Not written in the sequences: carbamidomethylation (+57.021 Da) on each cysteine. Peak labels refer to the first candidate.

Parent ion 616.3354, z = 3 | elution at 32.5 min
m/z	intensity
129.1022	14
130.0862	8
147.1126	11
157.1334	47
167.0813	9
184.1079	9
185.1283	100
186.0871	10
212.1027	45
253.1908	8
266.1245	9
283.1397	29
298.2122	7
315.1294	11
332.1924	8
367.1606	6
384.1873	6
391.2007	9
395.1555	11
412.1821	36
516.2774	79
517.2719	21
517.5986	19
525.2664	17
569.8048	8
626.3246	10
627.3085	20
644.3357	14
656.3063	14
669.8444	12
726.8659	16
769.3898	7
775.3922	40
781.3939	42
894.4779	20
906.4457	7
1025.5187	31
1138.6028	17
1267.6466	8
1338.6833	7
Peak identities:
* 129.1022 = y1-H2O
* 130.0862 = y1-NH3
* 147.1126 = y1
* 157.1334 = a2
* 184.1079 = int. PN-CO
* 185.1283 = b2
* 186.0871 = int. NA
* 212.1027 = int. PN
* 266.1245 = int. HQ
* 283.1397 = int. PNA
* 298.2122 = b3
* 315.1294 = int. NAE
* 332.1924 = y4
* 391.2007 = y8^2+
* 412.1821 = int. PNAE
* 516.2774 = y6
* 525.2664 = int. PNAEI
* 569.8048 = y11^2+
* 626.3246 = y7-H2O
* 627.3085 = y7-NH3
* 644.3357 = y7
* 656.3063 = int. PNAEIM
* 669.8444 = y13^2+
* 726.8659 = y14^2+
* 775.3922 = y15^2+
* 781.3939 = y8
* 894.4779 = y9
* 1025.5187 = y10
* 1138.6028 = y11
* 1267.6466 = y12
* 1338.6833 = y13
Best candidate: LALPNAEIMIHQPSGGAK
Probability correct: 0.99
PTMs: none | Elemental formula: C81H135N23O24S | Calculated mass: 1845.9771 Da | Mass error: +3.9 ppm | Share of listed intensity explained: 88% | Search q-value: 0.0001 | Source protein: ATP-dependent Clp protease proteolytic subunit (clpP, C7GE01) | Location: 113-130 | Taxon: Roseburia intestinalis | Observed mass: 1845.984 Da | Residues the ladder does not order: L1-A2, P13-S14, G15-A17

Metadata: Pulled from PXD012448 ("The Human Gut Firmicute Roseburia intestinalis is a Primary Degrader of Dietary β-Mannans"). The sample analysed here came from Roseburia intestinalis L1-82. The sample: strain: L1-82; genome: PRJNA30005; medium: YCFA with 0.5% glucose; time: mid-exponential phase. Protease for the digest: trypsin. Instrument: Q Exactive, HCD.